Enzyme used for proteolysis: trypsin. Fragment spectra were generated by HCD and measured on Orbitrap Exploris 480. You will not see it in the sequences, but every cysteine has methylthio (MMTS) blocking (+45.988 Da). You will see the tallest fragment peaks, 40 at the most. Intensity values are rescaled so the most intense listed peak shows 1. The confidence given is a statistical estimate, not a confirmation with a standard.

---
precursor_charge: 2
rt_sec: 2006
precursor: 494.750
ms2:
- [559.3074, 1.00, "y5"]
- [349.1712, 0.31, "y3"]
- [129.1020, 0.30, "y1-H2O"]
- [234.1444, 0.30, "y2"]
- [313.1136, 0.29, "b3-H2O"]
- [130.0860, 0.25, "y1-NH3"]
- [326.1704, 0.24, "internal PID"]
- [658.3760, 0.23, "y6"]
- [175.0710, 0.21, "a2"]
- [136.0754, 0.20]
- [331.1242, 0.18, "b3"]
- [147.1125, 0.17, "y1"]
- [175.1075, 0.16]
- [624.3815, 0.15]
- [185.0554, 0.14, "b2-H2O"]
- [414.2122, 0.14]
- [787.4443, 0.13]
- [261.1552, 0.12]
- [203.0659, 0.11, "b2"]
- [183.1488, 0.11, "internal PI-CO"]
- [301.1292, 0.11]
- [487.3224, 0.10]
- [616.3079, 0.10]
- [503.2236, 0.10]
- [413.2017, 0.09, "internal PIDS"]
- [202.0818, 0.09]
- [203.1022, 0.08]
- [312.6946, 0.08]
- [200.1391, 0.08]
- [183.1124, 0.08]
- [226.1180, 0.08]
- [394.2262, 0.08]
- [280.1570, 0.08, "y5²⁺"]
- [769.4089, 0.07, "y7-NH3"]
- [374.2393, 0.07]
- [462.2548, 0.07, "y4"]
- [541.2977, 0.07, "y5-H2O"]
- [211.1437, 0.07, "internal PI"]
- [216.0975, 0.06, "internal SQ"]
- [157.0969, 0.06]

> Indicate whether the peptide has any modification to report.
No, nothing to report.

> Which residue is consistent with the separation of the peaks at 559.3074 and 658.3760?
They sit 99.0686 apart, and that matches valine (V) (residue mass 99.0684).

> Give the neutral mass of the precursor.
Subtract 1.00728 from the m/z and multiply the result by 2: 987.485 Da.

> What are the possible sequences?
DSQVPIDSK
Posterior probability: 0.99
Probable co-eluting peptide: TTYHLINK (2+, m/z 495.27): b2 203.1022, y2 261.1552, y3 374.2393, y4 487.3224, b4 503.2236, b5 616.3079, y5 624.3815, y6 787.4443